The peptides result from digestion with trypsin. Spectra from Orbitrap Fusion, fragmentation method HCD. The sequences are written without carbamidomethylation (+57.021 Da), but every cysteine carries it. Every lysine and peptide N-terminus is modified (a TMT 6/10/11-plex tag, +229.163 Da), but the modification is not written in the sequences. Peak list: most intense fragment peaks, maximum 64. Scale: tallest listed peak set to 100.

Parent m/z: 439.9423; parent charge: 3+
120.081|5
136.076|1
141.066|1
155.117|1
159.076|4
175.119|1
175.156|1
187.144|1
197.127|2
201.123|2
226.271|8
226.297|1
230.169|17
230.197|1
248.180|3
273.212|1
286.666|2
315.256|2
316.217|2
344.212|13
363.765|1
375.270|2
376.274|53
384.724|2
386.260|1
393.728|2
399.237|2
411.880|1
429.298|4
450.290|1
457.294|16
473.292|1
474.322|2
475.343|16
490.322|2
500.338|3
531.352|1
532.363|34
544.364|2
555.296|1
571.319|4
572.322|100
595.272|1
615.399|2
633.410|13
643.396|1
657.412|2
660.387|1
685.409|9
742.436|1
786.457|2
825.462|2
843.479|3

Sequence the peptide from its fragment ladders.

The precursor at m/z 439.9423 with charge 3+ has a neutral mass of 1316.805 Da.

y ions read from the C-terminal end; the starting point is water plus a proton (19.018):
y1 376.274: +357.256 = K(+229.16)
y2 475.343: +99.069 = V
y3 532.363: +57.020 = G
y4 633.410: +101.047 = T
MH+ - last y ion: 684.40 = a gap that this step does not resolve

Reading from the N-terminal end, the b series starts at a proton (1.007):
b1 344.212: +343.205 = N with the terminal +229.16
b2 457.294: +113.082 = L/I
b3 572.322: +115.028 = D
b4 685.409: +113.087 = L/I
b5 786.457: +101.048 = T
b6 843.479: +57.022 = G
From the final b ion to the whole peptide (MH+ minus water): 456.32 = a gap, perhaps K(+229.16) + V

The match is the peptide NLDITGVK. Its calculated mass is 1316.807 Da. The ladders do not distinguish L from I.

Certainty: almost certain
Peak identities: 376.274 is y(1) | 475.343 is y(2) | 532.363 is y(3) | 633.410 is y(4) | 344.212 is b(1) | 457.294 is b(2) | 572.322 is b(3) | 685.409 is b(4) | 786.457 is b(5) | 843.479 is b(6) | 615.399 is y(4)-H2O | 555.296 is b(3)-NH3 | 825.462 is b(6)-H2O | 316.217 is a(1) | 429.298 is a(2) | 657.412 is a(4) | 141.066 is TG-H2O internal | 159.076 is TG internal | 230.169 is intact tag